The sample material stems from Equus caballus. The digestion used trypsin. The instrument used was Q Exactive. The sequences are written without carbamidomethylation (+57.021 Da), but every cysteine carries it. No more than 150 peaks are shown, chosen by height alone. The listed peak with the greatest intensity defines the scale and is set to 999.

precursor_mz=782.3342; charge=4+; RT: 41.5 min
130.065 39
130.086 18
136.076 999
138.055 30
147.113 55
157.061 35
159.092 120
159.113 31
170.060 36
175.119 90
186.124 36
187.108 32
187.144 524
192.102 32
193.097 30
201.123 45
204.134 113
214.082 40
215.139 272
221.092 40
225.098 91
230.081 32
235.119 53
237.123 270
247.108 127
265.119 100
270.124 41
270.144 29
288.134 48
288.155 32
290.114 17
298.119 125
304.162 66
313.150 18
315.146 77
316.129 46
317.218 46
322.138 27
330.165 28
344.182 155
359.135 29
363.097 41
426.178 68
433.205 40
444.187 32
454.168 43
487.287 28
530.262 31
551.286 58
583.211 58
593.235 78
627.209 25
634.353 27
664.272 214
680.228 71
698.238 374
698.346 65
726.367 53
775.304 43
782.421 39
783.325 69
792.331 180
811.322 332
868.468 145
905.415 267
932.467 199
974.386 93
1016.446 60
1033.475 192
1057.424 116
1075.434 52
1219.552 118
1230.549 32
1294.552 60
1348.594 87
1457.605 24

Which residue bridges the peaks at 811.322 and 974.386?
The gap equals 163.064 and corresponds to tyrosine (Y), which has a residue mass of 163.063.

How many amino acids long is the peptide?
Peptide length = 28 residues.

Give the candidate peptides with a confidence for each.
HSGGDEDIYTYGSSVTYSCDPHFSM(+15.99)IGK - 99%

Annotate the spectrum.
y1 147.113, y2 204.134, y3 317.218, y3^2 159.113, y5 551.286, y8 932.467, y11 1294.552, b2 225.098, b5 454.168, b6 583.211, b7 698.238, b8 811.322, b9 974.386, b10 1075.434, y1-17 130.086, y2-18 186.124, y2-17 187.108, y5-64 487.287, y6-64 634.353, y8-64 868.468, b7-18 680.228, b10-18 1057.424, a8 783.325, internal SVT-18 270.144, internal SVT 288.155, internal TYG 322.138, internal SCD 363.097, Y immonium 136.076
Probably mixed in: TLEWQLQACEER/2 at m/z 781.87, with y1 175.119, b2 215.139, y2 304.162, b3 344.182, y3 433.205, b4 530.262, y4 593.235, y5 664.272, y6 792.331, y7 905.415, y8 1033.475, y9 1219.552, y10 1348.594